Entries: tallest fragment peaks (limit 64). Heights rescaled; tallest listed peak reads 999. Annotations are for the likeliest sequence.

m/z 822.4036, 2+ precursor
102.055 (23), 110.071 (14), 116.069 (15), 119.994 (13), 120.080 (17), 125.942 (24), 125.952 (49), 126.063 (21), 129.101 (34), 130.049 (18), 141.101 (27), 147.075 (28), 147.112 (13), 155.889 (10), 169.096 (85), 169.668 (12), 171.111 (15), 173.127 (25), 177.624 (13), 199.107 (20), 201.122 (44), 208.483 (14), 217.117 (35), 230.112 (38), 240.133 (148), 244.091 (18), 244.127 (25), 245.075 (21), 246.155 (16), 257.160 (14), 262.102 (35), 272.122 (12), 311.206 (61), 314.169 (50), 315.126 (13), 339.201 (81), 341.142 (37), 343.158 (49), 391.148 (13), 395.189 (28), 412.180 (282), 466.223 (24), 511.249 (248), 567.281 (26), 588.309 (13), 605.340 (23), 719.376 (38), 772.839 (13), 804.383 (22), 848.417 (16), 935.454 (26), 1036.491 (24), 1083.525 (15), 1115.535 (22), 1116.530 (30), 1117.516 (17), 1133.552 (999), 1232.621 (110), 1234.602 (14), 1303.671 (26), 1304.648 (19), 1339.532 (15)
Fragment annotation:
* 246.155 = y2 +AR
* 605.340 = y5 +PVY
* 719.376 = y6 +N
* 848.417 = y7 +E
* 935.454 = y8 +S
* 1036.491 = y9 +T
* 1133.552 = y10 +P
* 567.281 = y10²⁺
* 1232.621 = y11 +V
* 1303.671 = y12 +A
* 341.142 = b4
* 412.180 = b5 +A
* 511.249 = b6 +V
* 588.309 = y5-NH3
* 1115.535 = y10-H2O
* 1116.530 = y10-NH3
* 141.101 = int. PA-CO
* 169.096 = int. PA
* 171.111 = int. AV
* 199.107 = int. PT
* 240.133 = int. PAA
* 244.091 = int. EN
* 339.201 = int. PAAV
* 102.055 = immonium E
Rank 1: GDPAAVPTSENPVYAR (confidence 99%)
Mods: none
Elemental formula: C71H110N20O25
Calculated monoisotopic mass: 1642.7951 Da
Matched intensity: 72%
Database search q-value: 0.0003
Protein: Trypsin-like serine protease (GXM18_22420, A0ABX6JKZ1)
Protein's organism: Blautia producta

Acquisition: The sample under study is from Blautia producta ATCC 27340 = DSM 2950. Recorded for this sample: strain: DSM 2950; genome: CP039126; material: cells; time: exponential phase; medium: YCFA; extract: low-molecular-weight fraction, basic depletion (ACN/TEAB). Protein cleavage by trypsin. Precursor fragmentation: HCD.